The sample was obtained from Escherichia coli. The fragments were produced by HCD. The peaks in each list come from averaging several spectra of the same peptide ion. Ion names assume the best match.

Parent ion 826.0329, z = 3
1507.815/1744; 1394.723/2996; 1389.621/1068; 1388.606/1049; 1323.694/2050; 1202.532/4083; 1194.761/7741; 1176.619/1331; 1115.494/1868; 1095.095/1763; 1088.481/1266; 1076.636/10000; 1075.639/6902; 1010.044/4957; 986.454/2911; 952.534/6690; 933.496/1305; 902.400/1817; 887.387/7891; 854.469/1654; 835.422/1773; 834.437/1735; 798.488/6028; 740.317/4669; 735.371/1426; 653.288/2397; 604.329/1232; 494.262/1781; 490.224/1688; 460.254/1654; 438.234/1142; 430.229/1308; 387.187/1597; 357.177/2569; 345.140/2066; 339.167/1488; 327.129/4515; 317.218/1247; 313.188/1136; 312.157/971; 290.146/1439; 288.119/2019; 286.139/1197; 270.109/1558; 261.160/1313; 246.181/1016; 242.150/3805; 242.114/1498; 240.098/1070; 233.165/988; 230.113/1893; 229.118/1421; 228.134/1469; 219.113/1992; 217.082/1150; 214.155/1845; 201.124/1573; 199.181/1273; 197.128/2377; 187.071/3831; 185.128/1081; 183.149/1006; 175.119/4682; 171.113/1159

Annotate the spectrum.
175.119 = y1, 230.113 = b2, 290.146 = y2, 490.224 = y4, 653.288 = y5, 740.317 = y6, 887.387 = y7, 902.400 = b8, 986.454 = y8, 1088.481 = b9, 1115.494 = y9, 1202.532 = y10, 1388.606 = y11, 1389.621 = y11 iso1

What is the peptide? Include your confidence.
{"TQSWQEAAWWSEVFSYAEDR": "secure, 99%"}

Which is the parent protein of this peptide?
Malate synthase A (aceB, P08997), residues 216 to 235.

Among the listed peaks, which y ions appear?
y1, y2, y4, y5, y6, y7, y8, y9, y10 and y11.

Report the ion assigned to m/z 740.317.
m/z 740.317, ion y6, the last 6 residues (SYAEDR), charge 1+.